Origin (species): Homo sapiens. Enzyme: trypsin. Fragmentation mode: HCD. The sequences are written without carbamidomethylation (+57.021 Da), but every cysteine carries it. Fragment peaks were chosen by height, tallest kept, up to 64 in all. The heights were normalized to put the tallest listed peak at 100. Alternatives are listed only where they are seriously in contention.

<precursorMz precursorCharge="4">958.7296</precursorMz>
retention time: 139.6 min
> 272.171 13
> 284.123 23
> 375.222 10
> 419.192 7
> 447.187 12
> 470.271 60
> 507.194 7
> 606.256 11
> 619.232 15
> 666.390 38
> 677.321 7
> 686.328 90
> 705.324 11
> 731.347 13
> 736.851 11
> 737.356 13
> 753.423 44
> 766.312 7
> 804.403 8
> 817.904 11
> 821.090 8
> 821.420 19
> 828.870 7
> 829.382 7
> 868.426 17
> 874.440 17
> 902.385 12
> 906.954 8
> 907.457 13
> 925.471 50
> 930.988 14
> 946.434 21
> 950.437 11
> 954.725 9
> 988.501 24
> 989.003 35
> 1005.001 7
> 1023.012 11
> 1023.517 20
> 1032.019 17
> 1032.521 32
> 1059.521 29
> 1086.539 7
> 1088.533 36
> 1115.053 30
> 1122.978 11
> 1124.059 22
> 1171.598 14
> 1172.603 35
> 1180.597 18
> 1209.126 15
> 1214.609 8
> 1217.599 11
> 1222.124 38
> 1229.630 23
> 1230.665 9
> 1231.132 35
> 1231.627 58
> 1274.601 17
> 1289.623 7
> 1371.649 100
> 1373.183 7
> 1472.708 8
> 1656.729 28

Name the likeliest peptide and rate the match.
#1 RSQEMVTGGILGPGNHLLDSPSLTPGEYGDSPVPTPR	0.99

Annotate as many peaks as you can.
y13 at 1371.649, y13++ at 686.328, y4 at 470.271, b24++ 13C at 1231.627, y9 at 925.471, y7 at 753.423, b24-H2O++ at 1222.124, y6 at 666.390, y10 at 1088.533, b11 at 1172.603, b24++ at 1231.132, b19++ 13C at 989.003, b20++ 13C at 1032.521, b22-H2O++ at 1115.053, b10 at 1059.521, b19++ at 988.501, b12 at 1229.630, int(PGE) at 284.123, b22++ at 1124.059, b9 at 946.434, b20-H2O++ 13C at 1023.517, b24+++ 13C at 821.420, b23++ at 1180.597, b20++ at 1032.019, y12 at 1274.601, b17++ at 874.440, y25+++ at 868.426, int(PGEYGD) at 619.232, b18++ at 930.988, b23-H2O++ at 1171.598, y2 at 272.171, y14++ 13C at 737.356, y9-H2O at 907.457, b6 at 731.347, int(PGEY) at 447.187, b16++ at 817.904, b20-H2O++ at 1023.012, y14++ at 736.851, b24+++ at 821.090, y14 at 1472.708, y13-H2O++ at 677.321

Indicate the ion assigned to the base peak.
The ion observed at m/z 1371.649 is y13. It represents the last 13 residues (PGEYGDSPVPTPR), charge 1+.

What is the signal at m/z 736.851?
m/z 736.851 is assigned as y14++, that is, the last 14 residues (TPGEYGDSPVPTPR), charge 2+.

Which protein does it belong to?
Chromodomain-helicase-DNA-binding protein 8 (CHD8, Q9HCK8), residues 2181 to 2217.

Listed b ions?
b6, b9, b10, b11, b12, b16, b17, b18, b19, b20, b22, b23 and b24.